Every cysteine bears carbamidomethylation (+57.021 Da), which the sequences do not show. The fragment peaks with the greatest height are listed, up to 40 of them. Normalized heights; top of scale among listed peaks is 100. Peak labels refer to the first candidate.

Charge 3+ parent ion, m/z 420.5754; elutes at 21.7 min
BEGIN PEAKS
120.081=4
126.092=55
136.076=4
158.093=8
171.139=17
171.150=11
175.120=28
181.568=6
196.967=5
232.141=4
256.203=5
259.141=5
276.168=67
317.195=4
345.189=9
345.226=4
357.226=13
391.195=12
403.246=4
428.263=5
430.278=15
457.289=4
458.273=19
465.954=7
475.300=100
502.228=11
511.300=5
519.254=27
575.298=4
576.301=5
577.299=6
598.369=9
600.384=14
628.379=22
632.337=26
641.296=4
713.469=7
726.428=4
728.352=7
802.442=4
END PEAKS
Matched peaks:
y1 175.12
y2 276.17
y3 391.20
y4 519.25
y5 632.34
y6 802.44
b3 345.19
b4 458.27
b5 628.38
y1-17 158.09
y2-17 259.14
y4-17 502.23
a3 317.20
a4 430.28
a5 600.38
imm(K(ac)-17) 126.09
Best match: RSTLK[+42.0106]LQDTR
Match confidence: 99%
Lower-ranked matches: n/a
Molecular formula: C52H94N18O18
Calculated monoisotopic mass: 1258.6993 Da
Bonds covered: 7 of 9
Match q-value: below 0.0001
Taxon: Saccharomyces cerevisiae

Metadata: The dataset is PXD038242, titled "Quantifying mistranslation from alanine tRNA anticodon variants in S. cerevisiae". The sample was sourced from Saccharomyces cerevisiae. Sample conditions: material: cells; medium: medium lacking leucine and uracil. The proteins had been digested by trypsin. Spectra were acquired by HCD fragmentation; the instrument was Orbitrap Eclipse.